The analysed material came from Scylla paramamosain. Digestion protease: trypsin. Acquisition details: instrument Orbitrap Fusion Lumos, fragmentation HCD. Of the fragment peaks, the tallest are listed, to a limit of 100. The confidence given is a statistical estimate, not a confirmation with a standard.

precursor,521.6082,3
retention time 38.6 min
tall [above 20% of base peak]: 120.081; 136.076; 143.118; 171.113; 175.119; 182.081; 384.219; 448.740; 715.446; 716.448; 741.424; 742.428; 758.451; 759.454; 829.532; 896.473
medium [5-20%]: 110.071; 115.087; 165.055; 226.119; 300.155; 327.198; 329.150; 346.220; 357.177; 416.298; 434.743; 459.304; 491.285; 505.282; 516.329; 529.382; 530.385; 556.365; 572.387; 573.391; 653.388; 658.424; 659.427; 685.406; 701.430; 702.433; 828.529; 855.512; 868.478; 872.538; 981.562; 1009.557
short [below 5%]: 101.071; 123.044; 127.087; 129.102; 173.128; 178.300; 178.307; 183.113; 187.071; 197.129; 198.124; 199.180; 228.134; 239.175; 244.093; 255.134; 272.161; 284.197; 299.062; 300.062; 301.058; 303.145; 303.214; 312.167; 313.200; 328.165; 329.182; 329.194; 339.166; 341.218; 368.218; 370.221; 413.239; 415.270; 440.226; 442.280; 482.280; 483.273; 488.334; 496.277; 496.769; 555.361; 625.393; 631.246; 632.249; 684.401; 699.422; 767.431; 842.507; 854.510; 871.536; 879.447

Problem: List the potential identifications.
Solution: RVFLHNELPQFY
Estimated probability: 99%
Also possible: nothing close

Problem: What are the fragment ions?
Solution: imm Q at 101.071; imm H at 110.071; b2-NH3++ at 120.081; imm Y at 136.076; y1 at 182.081; b5++ at 327.198; y2 at 329.150; int NEL-H2O at 339.166; int NEL at 357.177; b6++ at 384.219; b7-NH3++ at 440.226; b7++ at 448.740; a4 at 488.334; b8-H2O++ at 496.277; b8-NH3++ at 496.769; b8++ at 505.282; b4 at 516.329; a5 at 625.393; b5 at 653.388; b6 at 767.431; a7 at 868.478; b7-NH3 at 879.447; b7 at 896.473; a8 at 981.562; b8 at 1009.557